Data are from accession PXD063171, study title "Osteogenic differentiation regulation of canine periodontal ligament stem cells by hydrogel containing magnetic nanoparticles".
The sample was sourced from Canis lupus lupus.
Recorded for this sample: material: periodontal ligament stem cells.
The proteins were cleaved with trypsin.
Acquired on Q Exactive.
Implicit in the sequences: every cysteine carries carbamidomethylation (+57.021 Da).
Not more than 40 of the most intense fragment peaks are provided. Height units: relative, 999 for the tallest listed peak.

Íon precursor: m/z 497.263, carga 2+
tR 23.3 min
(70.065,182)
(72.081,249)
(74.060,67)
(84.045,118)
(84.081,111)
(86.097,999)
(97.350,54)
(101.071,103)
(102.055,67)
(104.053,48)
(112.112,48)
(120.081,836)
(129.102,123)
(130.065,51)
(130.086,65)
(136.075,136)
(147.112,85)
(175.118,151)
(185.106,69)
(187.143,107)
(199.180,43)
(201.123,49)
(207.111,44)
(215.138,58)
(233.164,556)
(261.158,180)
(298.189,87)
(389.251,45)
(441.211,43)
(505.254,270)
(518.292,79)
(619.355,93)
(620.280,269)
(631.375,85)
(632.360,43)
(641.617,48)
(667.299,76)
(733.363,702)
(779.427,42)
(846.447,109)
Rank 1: FLLDCGIR
Probability correct: 99%
Monoisotopic mass: 992.5113 Da
Share of listed intensity explained: 62%
Protein's organism: Canis lupus
Precursor neutral mass: 992.511 Da
Order taken from the database: C5-I7
Peak assignments: 175.118 -> y1, 505.254 -> y4, 620.280 -> y5, 733.363 -> y6, 846.447 -> y7, 261.158 -> b2, 233.164 -> a2, 86.097 -> imm. L/I, 120.081 -> imm. F